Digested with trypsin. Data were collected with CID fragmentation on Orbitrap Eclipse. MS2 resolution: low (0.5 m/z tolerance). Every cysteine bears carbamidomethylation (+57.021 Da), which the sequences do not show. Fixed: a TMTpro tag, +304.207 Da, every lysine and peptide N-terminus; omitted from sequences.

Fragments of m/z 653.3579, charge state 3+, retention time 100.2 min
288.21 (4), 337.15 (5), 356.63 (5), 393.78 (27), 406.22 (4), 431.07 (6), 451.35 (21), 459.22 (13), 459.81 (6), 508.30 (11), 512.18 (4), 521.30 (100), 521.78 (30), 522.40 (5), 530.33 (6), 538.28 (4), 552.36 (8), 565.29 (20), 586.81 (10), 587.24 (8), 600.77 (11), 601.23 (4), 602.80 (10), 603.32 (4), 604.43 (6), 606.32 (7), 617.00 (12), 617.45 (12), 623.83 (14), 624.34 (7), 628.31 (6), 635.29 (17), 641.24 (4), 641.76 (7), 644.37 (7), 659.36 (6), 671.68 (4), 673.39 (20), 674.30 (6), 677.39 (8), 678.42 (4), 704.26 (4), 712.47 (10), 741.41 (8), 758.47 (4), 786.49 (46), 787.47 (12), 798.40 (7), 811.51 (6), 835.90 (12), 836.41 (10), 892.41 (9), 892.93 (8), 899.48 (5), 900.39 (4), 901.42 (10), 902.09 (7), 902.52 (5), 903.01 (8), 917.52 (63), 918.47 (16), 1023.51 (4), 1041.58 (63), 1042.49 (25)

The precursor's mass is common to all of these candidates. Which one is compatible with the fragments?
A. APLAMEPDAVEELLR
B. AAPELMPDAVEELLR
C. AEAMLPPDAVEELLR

B = AAPELMPDAVEELLR.

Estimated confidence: confident, 99%
Fragment ions:
ion	m/z
y2	288.21
b5(2+)	393.78
y9(2+)	521.30
y4	530.33
b8(2+)	565.29
y10(2+)	586.81
b9(2+)	600.77
y5	659.36
b4	673.39
b4+i	674.30
y6-17	741.41
y6	758.47
b5	786.49
b5+i	787.47
b13(2+)	835.90
b14(2+)	892.41
b6-18	899.48
b6-18+i	900.39
b6	917.52
b6+i	918.47
y9	1041.58
y9+i	1042.49